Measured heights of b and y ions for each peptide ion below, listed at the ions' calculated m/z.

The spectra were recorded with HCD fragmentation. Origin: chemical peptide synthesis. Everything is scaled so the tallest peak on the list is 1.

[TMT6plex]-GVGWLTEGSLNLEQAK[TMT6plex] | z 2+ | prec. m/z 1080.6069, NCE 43
287.192 0.79 = b1
376.276 0.64 = y1
386.260 0.58 = b2
443.282 1.00 = b3
447.313 0.41 = y2
575.371 0.32 = y3
629.361 0.85 = b4
659.364 0.02 = y10^2
704.414 0.19 = y4
742.445 0.45 = b5
817.498 0.11 = y5
843.493 0.20 = b6
931.541 0.10 = y6
972.535 0.16 = b7
1029.557 0.14 = b8
1044.625 0.03 = y7
1116.589 0.15 = b9
1131.657 0.03 = y8
1188.679 0.05 = y9
1229.673 0.05 = b10
1343.716 0.10 = b11
1418.769 0.03 = y11

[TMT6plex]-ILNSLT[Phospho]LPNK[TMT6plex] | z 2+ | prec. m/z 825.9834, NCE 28
343.254 0.32 = b1
376.276 0.14 = y1
456.338 0.19 = b2
490.319 0.03 = y2
570.381 0.16 = b3
587.371 1.00 = y3
657.413 0.11 = b4
700.456 0.63 = y4
770.497 0.18 = b5
881.469 0.04 = y5
1064.595 0.09 = b7
1081.586 0.03 = y7
1195.629 0.03 = y8
1308.713 0.03 = y9

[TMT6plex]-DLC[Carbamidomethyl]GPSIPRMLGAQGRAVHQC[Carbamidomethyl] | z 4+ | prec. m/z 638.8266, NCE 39
179.048 0.93 = y1
307.107 0.08 = y2
345.197 1.00 = b1
444.166 0.10 = y3
458.281 0.28 = b2
594.307 0.06 = y16^3
613.332 0.11 = b9^2
618.312 0.27 = b3
647.012 0.64 = b16^3
670.691 0.36 = b17^3
675.333 0.40 = b4
703.714 0.35 = b18^3
735.394 0.16 = b11^2
749.400 0.48 = b19^3
763.905 0.11 = b12^2
799.423 0.18 = b13^2
859.418 0.26 = b6
863.453 0.09 = b14^2
891.963 0.11 = b15^2
972.502 0.07 = b7

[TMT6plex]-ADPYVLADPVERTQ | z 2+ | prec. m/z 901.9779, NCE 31
147.076 0.02 = y1
248.124 0.02 = y2
301.207 0.08 = b1
404.225 0.06 = y3
416.234 0.83 = b2
513.287 0.01 = b3
533.268 0.01 = y4
676.350 0.07 = b4
729.389 1.00 = y6
775.419 0.11 = b5
778.420 0.03 = b12^2
828.943 0.04 = b13^2
844.416 0.02 = y7
888.503 0.07 = b6
915.453 0.02 = y8
959.540 0.04 = b7
1028.537 0.04 = y9
1074.567 0.44 = b8
1127.605 0.03 = y10
1387.722 0.32 = y12
1502.749 0.01 = y13

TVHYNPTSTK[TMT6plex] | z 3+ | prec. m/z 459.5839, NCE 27
201.123 0.05 = b2
239.165 0.05 = y2^2
282.681 0.03 = y3^2
308.148 0.05 = b5^2
338.182 0.09 = b3
356.674 0.10 = b6^2
376.276 0.30 = y1
381.732 0.04 = y5^2
407.198 0.11 = b7^2
450.714 0.02 = b8^2
477.323 0.31 = y2
501.246 0.05 = b4
564.355 1.00 = y3
615.289 0.47 = b5
665.403 0.05 = y4
813.389 0.02 = b7

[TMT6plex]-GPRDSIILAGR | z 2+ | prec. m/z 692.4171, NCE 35
175.119 1.00 = y1
232.140 0.24 = y2
287.192 0.18 = b1
303.178 0.18 = y3
371.706 0.06 = b5^2
416.262 0.12 = y4
428.248 0.18 = b6^2
484.790 0.47 = b7^2
529.346 0.12 = y5
540.346 0.18 = b3
541.332 0.65 = b8^2
549.325 0.12 = y10^2
576.851 0.47 = b9^2
605.361 0.29 = b10^2
642.430 0.06 = y6
655.372 0.41 = b4
729.462 0.71 = y7
742.405 0.06 = b5
844.489 0.24 = y8
855.489 0.12 = b6
968.573 0.24 = b7
1081.657 0.12 = b8
1152.694 0.06 = b9
1209.715 0.35 = b10

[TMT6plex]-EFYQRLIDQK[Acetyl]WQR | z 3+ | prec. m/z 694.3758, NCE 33
175.119 0.22 = y1
303.178 0.03 = y2
359.213 0.08 = b1
477.256 0.12 = b5^2
489.257 0.06 = y3
506.281 0.06 = b2
590.340 0.04 = b7^2
647.853 1.00 = b8^2
659.362 0.09 = y4
669.345 0.12 = b3
711.883 0.05 = b9^2
787.421 0.44 = y5
788.423 0.10 = y11^2
796.935 0.24 = b10^2
861.957 0.05 = y12^2
889.975 0.06 = b11^2
902.448 0.10 = y6
954.004 0.10 = b12^2
1015.532 0.04 = y7
1128.616 0.05 = y8

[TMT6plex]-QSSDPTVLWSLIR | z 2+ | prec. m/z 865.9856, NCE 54
175.119 0.88 = y1
288.203 0.13 = y2
358.229 0.66 = b1
401.287 0.07 = y3
445.261 0.23 = b2
488.319 0.06 = y4
532.293 0.13 = b3
647.320 1.00 = b4
674.398 0.02 = y5
744.373 0.04 = b5
787.482 0.01 = y6
845.420 0.13 = b6
944.489 0.03 = b7
1084.651 0.05 = y9

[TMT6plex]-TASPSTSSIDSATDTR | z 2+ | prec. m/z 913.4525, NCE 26
175.119 0.05 = y1
276.167 1.00 = y2
331.218 0.12 = b1
391.194 0.02 = y3
402.255 0.14 = b2
489.287 0.30 = b3
492.241 0.01 = y4
650.310 0.43 = y6
673.372 0.02 = b5
765.337 0.03 = y7
774.419 0.03 = b6
861.452 0.03 = b7
878.421 0.02 = y8
948.484 0.03 = b8
1052.485 0.02 = y10
1061.568 0.03 = b9
1176.595 0.24 = b10
1240.565 0.01 = y12
1337.618 0.15 = y13
1424.650 0.06 = y14
1495.687 0.05 = y15
1550.738 0.30 = b14

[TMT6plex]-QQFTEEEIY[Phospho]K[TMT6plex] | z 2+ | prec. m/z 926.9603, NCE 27
358.229 0.83 = b1
376.276 1.00 = y1
486.287 0.72 = b2
619.305 0.75 = y2
633.356 0.52 = b3
732.389 0.61 = y3
734.403 0.32 = b4
861.432 0.23 = y4
863.446 0.61 = b5
992.489 0.51 = b6
1119.517 0.19 = y6
1121.531 0.58 = b7
1220.565 0.55 = y7
1234.615 0.36 = b8
1367.633 0.25 = y8
1477.645 0.39 = b9
1495.692 0.21 = y9